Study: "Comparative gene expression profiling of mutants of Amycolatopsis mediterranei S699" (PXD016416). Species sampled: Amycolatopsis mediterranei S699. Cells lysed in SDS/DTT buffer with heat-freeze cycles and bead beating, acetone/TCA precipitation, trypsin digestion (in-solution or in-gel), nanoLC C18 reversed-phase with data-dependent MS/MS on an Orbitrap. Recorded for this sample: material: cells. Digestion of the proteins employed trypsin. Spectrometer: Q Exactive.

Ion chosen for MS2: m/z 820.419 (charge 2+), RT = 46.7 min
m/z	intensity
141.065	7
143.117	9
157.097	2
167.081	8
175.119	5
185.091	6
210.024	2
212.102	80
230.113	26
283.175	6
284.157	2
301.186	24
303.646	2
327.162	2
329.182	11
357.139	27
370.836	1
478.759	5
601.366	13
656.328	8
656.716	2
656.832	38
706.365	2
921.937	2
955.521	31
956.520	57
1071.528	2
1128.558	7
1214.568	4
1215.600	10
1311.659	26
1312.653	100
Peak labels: 141.065: b2-H2O, 175.119: y1, 212.102: b3-H2O, 230.113: b3, 284.157: internal VPS, 301.186: a4, 329.182: b4, 357.139: internal PSGD, 601.366: y5, 656.328: y13 2+, 955.521: y9, 1311.659: y13
Proposed peptide: GTAVPSGDPAADALIER
Reliability: highly likely, 90%
Chemical formula: C69H114N20O26; Explained intensity: 50%; Observed mass: 1638.823 Da; Stretches of unproven order: G1-A3, P5-D8, P9-D12, A13-E16